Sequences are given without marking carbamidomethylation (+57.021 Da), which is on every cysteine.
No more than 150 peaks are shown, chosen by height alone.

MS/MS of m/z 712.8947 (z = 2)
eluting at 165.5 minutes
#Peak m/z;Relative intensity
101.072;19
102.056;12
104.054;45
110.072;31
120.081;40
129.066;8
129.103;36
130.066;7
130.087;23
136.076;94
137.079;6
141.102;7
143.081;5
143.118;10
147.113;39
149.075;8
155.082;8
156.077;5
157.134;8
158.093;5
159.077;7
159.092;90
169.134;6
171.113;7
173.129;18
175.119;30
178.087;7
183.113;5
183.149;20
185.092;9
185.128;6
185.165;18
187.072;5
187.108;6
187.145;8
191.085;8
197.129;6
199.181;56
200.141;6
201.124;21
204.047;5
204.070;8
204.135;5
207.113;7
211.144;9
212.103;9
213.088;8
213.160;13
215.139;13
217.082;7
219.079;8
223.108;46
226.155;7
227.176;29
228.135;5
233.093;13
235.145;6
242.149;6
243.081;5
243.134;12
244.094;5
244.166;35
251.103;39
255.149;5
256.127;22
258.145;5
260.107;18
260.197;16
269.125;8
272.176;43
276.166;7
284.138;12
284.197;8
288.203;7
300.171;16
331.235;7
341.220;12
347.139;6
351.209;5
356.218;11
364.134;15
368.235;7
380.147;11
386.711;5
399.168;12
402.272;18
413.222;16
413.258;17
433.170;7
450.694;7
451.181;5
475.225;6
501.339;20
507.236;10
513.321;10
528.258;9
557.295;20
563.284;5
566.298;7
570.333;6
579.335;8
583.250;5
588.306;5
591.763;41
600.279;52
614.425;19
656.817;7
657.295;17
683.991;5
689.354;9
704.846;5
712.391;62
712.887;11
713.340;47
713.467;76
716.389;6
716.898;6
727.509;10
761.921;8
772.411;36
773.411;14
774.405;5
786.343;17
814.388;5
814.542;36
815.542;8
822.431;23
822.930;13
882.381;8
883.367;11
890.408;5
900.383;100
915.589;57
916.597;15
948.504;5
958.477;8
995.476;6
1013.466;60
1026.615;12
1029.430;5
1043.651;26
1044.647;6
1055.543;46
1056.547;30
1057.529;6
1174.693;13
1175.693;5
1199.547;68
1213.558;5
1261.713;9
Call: YSMQTSLIVAALK [almost certain, 99%]
Mass error: +0.3 ppm; Share of listed intensity explained: 27%; Bonds covered: 12 of 12; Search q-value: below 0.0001; Protein: Ryanodine receptor 2 (RYR2, Q92736); Location: 3459-3471; Measured neutral mass: 1423.775 Da; Order taken from the database: none
What each peak is: y1 +K 147.113 | y2 +L 260.197 | y3 +A 331.235 | y4 +A 402.272 | y5 +V 501.339 | y6 +I 614.425 | y7 +L 727.509 | y8 +S 814.542 | y9 +T 915.589 | y10 +Q 1043.651 | y11 +M 1174.693 | y12 +S 1261.713 | b2 +YS 251.103 | y1-H2O 129.103 | y1-NH3 130.087 | y10-NH3 1026.615 | y10-H2O++ 513.321 | y11-NH3++ 579.335 | b2-H2O 233.093 | b3-H2O 364.134 | a2 223.108 | internal VAA 242.149 | internal IVA 284.197 | internal SMQ 347.139 | Q immonium 101.072 | M immonium 104.054 | Y immonium 136.076 | Y immonium iso1 137.079 | y8 iso1 815.542 | y9 iso1 916.597 | y10 iso1 1044.647 | y11 iso1 1175.693

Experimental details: In terms of species, the sample is from Homo sapiens. Proteolysis was carried out with trypsin. Note that fragmentation was by HCD.